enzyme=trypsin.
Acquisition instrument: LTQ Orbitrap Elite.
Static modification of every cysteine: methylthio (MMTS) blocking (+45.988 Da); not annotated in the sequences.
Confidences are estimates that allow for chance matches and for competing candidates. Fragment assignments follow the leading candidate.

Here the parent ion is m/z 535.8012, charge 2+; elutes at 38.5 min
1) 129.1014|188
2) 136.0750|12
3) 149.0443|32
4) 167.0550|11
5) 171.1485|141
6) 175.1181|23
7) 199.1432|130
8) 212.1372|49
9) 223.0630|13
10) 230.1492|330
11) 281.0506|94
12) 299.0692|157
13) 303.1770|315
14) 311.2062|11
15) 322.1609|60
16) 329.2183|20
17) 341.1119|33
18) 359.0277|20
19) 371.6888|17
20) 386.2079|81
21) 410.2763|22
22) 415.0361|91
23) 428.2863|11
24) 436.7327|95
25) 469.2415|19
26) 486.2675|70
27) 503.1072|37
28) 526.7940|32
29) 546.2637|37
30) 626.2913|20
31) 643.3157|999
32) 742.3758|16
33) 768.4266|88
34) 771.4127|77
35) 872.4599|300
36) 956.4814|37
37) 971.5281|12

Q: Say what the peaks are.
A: 171.1485 (a2) | 175.1181 (y1) | 199.1432 (b2) | 212.1372 (internal-TK-18) | 230.1492 (internal-TK) | 303.1770 (y2) | 311.2062 (internal-VTK-18) | 322.1609 (y6^2) | 329.2183 (internal-VTK) | 386.2079 (y7^2) | 410.2763 (b4-18) | 428.2863 (b4) | 436.7327 (y8^2) | 486.2675 (y9^2) | 526.7940 (precursor-18^2) | 546.2637 (y5) | 626.2913 (y6-17) | 643.3157 (y6) | 768.4266 (b8) | 771.4127 (y7) | 872.4599 (y8) | 971.5281 (y9)

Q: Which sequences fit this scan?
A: VVTKPGADQR (0.99)

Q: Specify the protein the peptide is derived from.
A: Uncharacterized protein (POCTA_138.1.T0710179, A0A8S1VPL6, Paramecium octaurelia), residues 296 to 305 (other genes whose proteins hold it: 3).

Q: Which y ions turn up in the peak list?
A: y1, y2, y5, y6, y7, y8 and y9.

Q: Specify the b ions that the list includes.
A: b2, b4 and b8.